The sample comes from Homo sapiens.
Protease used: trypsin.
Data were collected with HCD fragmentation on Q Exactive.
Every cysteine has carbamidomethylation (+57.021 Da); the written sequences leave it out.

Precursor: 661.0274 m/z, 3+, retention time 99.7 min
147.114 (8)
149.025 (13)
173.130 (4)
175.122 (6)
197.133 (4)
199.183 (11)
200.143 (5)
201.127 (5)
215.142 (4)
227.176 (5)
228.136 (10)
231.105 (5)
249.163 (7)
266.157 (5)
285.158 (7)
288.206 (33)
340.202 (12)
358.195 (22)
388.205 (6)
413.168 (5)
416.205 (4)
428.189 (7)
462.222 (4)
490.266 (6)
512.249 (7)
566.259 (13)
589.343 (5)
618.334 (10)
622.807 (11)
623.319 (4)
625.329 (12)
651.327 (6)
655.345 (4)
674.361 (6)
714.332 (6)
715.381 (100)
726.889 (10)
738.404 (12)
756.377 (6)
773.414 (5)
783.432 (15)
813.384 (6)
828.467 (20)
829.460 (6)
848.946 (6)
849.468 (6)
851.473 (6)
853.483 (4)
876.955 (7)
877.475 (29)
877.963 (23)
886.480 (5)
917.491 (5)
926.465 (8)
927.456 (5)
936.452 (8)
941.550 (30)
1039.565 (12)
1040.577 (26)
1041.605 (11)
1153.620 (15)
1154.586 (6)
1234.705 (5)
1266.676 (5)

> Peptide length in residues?
Length: 19 residues.

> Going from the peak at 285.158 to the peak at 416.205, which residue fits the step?
The spacing comes out at 131.047. That corresponds to methionine (M), residue mass 131.040.

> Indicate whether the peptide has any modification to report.
Negative.

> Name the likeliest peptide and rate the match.
GGLGMLSMGHVLIPQSDLR
Posterior probability: 99%

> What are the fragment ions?
y6 = 715.381, y2 = 288.206, y8 = 941.550, y16^2 = 877.475, y6^2 = 358.195, y7 = 828.467, y14^2 = 783.432, internal-LI-CO = 199.183, b3 = 228.136, y13^2 = 726.889, y5 = 618.334, b4 = 285.158, y1 = 175.122, y4 = 490.266, y15^2 = 848.946, y12-H2O^2 = 674.361, a5 = 388.205, b13 = 1266.676, y10^2 = 589.343, y11 = 1234.705, internal-LI = 227.176, internal-LS = 201.127, a3 = 200.143, precursor-NH3^3 = 655.345, b5 = 416.205, internal-LS-CO = 173.130, b10-H2O^2 = 462.222

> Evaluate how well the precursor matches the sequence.
Error in ppm: +16.1 (calculated m/z 661.0168).

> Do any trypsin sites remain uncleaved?
No.

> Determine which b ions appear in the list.
b3, b4, b5 and b13.